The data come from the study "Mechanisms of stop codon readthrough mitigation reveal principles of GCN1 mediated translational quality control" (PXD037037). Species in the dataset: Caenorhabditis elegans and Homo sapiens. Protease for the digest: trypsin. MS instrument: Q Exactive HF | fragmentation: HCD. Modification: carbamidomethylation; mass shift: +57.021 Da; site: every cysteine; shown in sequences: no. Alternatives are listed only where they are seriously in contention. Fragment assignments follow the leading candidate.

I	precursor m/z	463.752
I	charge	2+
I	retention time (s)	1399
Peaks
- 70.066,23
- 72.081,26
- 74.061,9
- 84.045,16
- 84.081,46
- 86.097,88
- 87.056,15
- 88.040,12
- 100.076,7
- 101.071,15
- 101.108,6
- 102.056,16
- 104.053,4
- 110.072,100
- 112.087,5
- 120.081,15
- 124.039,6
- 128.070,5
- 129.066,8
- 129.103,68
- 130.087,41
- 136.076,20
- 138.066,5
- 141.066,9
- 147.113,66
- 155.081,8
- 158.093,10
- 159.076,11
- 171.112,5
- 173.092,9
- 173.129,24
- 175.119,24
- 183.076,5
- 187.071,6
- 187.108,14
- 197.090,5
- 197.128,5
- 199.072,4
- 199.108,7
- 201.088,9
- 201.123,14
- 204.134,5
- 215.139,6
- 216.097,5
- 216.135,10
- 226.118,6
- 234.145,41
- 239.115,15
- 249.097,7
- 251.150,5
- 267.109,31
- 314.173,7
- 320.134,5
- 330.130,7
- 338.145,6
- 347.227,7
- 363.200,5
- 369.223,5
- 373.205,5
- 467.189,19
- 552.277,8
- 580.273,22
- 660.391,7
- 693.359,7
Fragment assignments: immonium E-H2O at 84.045, immonium K-NH3 at 84.081, immonium L/I at 86.097, immonium K at 101.108, immonium E at 102.056, immonium H at 110.072, y1-H2O at 129.103, y1-NH3 at 130.087, y1 at 147.113, int EA-CO at 173.092, int LS-CO at 173.129, int EA-H2O at 183.076, int EA at 201.088, int LS at 201.123, y2-H2O at 216.135, y2 at 234.145, a2 at 239.115, b2-H2O at 249.097, b2 at 267.109, int AEL at 314.173, b3-H2O at 320.134, int EAE at 330.130, b3 at 338.145, y3 at 347.227, b4 at 467.189, a5 at 552.277, b5 at 580.273, y6 at 660.391, b6 at 693.359
Candidates, best first:
1. HEAELLSK 0.99
Elemental formula: C40H67N11O14 | Matched intensity: 68% | Measured neutral mass: 925.489 Da | Stretches of unproven order: H1-E2